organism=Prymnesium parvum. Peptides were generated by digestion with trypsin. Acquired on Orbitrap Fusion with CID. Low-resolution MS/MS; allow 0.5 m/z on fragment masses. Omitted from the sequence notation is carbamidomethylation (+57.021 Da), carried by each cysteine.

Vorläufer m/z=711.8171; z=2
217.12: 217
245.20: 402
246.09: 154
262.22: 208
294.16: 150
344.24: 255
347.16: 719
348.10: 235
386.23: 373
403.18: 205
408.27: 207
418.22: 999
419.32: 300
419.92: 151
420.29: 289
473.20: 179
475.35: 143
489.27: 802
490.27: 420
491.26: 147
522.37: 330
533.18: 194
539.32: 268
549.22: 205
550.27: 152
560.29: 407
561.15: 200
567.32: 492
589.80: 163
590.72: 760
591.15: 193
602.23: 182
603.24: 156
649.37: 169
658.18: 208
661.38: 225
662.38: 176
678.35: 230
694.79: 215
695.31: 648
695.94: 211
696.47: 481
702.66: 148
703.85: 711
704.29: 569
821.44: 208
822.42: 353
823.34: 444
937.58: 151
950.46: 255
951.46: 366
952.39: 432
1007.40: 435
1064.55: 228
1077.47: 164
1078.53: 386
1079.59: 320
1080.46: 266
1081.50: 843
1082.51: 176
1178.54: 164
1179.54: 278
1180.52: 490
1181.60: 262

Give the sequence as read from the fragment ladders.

The precursor sits at m/z 711.8171 with charge 2+, so the neutral mass is 1421.620 Da.

y ladder as read from the C-terminus, with water plus a proton (19.018) as the base:
y? 347.16: +328.14 = residues left unassigned
y? 418.22: +71.06 = A
y? 489.27: +71.05 = A
y? 560.29: +71.02 = A
y? 661.38: +101.09 = T
y? 821.44: +160.06 = C(+57.02)
y? 950.46: +129.02 = E
y? 1178.54: +228.08 = a gap consistent with D + L/I, or E + V, or M + P, or N + N
The whole peptide (MH+) lies 244.09 above the last y ion, matching a gap consistent with D + E, or F + P, or L/I + M, or M(+15.99) + P

Reading the b ions from the N-terminus, with a proton (1.007) as the start:
b2 245.20: +244.19 = a gap consistent with D + E, or F + P, or L/I + M, or M(+15.99) + P
b3 344.24: +99.04 = V
b4 473.20: +128.96 = E
b5 602.23: +129.03 = E

These steps get as far as {244.19}VEECTAAA{328.14}, leaving the gaps open.

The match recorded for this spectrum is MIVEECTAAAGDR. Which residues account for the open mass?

MI accounts for the 244.19 gap (calc. 244.125).
GDR accounts for the 328.14 gap (calc. 328.150).
Whole peptide: calculated 1421.628 Da, measured 1421.620.

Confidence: confident, 99%
Marked peaks:
m/z 418.22: y4
m/z 489.27: y5
m/z 347.16: y3
m/z 560.29: y6
m/z 245.20: b2
m/z 419.32: y4+i
m/z 344.24: b3
m/z 950.46: y9
m/z 661.38: y7
m/z 217.12: a2
m/z 821.44: y8
m/z 561.15: y6+i
m/z 602.23: b5
m/z 473.20: b4
m/z 1178.54: y11
m/z 589.80: y11²⁺